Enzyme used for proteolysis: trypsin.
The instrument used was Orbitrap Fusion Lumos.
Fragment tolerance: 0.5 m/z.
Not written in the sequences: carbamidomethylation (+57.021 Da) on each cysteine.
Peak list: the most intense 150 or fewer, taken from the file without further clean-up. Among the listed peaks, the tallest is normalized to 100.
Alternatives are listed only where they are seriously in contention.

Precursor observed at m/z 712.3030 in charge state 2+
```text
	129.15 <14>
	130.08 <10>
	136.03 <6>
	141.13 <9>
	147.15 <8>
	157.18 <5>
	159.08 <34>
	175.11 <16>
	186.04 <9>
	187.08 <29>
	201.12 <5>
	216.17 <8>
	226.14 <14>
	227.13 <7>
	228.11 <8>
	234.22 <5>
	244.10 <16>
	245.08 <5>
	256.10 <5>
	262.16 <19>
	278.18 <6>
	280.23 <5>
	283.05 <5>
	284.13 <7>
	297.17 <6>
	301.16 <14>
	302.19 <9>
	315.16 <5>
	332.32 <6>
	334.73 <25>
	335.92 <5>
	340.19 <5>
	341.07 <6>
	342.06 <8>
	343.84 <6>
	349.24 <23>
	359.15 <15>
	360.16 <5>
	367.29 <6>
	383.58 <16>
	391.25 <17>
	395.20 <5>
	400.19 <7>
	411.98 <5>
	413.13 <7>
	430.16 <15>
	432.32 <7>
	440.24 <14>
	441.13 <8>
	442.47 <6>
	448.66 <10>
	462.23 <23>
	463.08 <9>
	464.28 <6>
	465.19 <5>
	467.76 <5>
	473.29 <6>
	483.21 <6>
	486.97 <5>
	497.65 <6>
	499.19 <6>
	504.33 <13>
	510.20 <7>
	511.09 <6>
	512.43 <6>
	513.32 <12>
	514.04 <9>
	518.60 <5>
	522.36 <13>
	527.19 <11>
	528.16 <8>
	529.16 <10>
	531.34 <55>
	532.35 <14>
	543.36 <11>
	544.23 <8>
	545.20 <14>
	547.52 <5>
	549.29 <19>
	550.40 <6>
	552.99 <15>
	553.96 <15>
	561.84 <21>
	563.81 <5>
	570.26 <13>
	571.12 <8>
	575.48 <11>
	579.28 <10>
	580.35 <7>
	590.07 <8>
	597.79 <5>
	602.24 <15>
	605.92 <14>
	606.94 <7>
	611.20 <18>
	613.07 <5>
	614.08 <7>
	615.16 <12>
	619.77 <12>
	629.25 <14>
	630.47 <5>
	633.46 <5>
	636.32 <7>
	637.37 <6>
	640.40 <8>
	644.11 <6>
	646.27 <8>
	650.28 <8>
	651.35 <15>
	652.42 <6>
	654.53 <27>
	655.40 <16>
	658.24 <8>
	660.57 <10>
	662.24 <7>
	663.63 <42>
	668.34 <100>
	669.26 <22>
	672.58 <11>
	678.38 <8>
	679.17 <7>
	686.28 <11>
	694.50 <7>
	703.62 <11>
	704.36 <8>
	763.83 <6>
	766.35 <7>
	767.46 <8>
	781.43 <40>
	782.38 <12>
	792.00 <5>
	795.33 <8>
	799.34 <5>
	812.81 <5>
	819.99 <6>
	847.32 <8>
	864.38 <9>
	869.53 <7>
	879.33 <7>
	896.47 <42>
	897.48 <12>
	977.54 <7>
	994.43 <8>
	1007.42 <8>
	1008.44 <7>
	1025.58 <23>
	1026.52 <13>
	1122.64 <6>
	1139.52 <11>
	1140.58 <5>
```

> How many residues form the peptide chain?
It has 12 residues.

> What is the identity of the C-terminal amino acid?
Arginine, written R.

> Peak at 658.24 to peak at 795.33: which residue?
The gap equals 137.09 and corresponds to histidine (H), which has a residue mass of 137.06.

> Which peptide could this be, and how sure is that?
{"DANEDLHS(ph)LSSR": "95%"}

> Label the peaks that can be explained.
175.11 y(1)
262.16 y(2)
349.24 y(3)
462.23 y(4)
629.25 y(5)
766.35 y(6)
879.33 y(7)
440.24 y(7)(2+)
994.43 y(8)
187.08 b(2)
301.16 b(3)
430.16 b(4)
545.20 b(5)
658.24 b(6)
795.33 b(7)
244.10 y(2)-18
531.34 y(5)-98
668.34 y(6)-98
781.43 y(7)-98
896.47 y(8)-98
1025.58 y(9)-98
1139.52 y(10)-98
283.05 b(3)-18
284.13 b(3)-17
413.13 b(4)-17
527.19 b(5)-18
864.38 b(8)-98
977.54 b(9)-98
159.08 a(2)
663.63 parent-98(2+)
463.08 y(4) isotope
532.35 y(5)-98 isotope
669.26 y(6)-98 isotope
782.38 y(7)-98 isotope
897.48 y(8)-98 isotope
1026.52 y(9)-98 isotope
1140.58 y(10)-98 isotope

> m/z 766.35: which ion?
m/z 766.35 is y(6): the last 6 residues (HSLSSR), charge 1+.

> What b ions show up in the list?
b2, b3, b4, b5, b6 and b7.